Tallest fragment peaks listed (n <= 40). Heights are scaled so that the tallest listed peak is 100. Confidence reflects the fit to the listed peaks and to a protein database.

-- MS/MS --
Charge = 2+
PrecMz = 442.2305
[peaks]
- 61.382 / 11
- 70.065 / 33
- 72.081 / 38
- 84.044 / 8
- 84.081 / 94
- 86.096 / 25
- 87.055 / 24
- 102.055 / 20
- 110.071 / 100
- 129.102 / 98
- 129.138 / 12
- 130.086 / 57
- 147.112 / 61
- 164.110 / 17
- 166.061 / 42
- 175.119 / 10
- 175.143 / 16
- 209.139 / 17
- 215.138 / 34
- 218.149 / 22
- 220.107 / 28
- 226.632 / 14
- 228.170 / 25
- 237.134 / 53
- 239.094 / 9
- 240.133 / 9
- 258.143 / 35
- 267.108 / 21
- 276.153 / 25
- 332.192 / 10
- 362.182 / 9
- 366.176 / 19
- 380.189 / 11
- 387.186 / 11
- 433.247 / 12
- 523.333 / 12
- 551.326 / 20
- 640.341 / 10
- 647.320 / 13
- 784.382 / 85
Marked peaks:
y1 +K: 147.11
y2 +E: 276.15
y5 +EIE: 647.32
y6 +H: 784.38
b2 +VH: 237.13
b3 +E: 366.18
b4^2 +I: 240.13
y1-H2O: 129.10
y1-NH3: 130.09
y2-H2O: 258.14
y3-H2O: 387.19
a2: 209.14
internal-HE: 267.11
internal-HEI-H2O: 362.18
internal-HEI: 380.19
V immonium: 72.08
E-H2O immonium: 84.04
K-NH3 immonium: 84.08
L/I immonium: 86.10
E immonium: 102.06
H immonium: 110.07
ID: VHEIEEK - 0.99
Modifications: none
Molecular formula: C38H62N10O14
Theoretical neutral mass: 882.4447 Da
Mass error: +2.0 ppm
Intensity explained: 69%
Bond coverage: 6 of 6
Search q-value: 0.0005
Protein match: Meiosis-specific nuclear structural protein 1 (Mns1, Q61884)
Organism: Mus musculus
Order not fixed by the main ion series: none

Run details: The sample was prepared from Mus musculus. Sample conditions: strain: C57BL/6J; material: testis; time: 8 weeks of age; extract: calmodulin immunoprecipitation eluate. Protease for the digest: trypsin. Recorded on Q Exactive HF. Processing: isotope clusters collapsed and converted to charge 1; other peaks left as measured.